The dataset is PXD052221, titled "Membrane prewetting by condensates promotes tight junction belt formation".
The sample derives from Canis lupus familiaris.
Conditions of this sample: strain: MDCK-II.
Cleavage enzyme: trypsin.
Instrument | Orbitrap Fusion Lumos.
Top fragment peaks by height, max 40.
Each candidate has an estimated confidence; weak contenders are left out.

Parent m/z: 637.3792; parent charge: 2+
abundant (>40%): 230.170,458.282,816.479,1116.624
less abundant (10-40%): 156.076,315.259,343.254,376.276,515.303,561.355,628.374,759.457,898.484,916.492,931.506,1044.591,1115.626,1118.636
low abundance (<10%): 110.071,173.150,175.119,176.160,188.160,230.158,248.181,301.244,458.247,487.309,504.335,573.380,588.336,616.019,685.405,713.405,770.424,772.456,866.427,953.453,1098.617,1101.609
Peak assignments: 230.170 cleaved tag, 315.259 a1, 343.254 b1, 376.276 y1, 458.282 b2, 487.309 a3, 504.335 y2, 515.303 b3, 561.355 y3, 628.374 precursor-H2O 2+, 685.405 a5, 713.405 b5, 759.457 y5, 770.424 b6, 816.479 y6, 898.484 b7, 931.506 y7
Likeliest peptide: [TMT6plex]-IDGPTGQK[TMT6plex] (high)
PTMs: a TMT 6/10/11-plex tag on the N-terminus and a TMT 6/10/11-plex tag on K8; Elemental formula: C50[13C]8H98N12[15N]2O17; Theoretical neutral mass: 1272.7443 Da; Precursor error: -0.4 ppm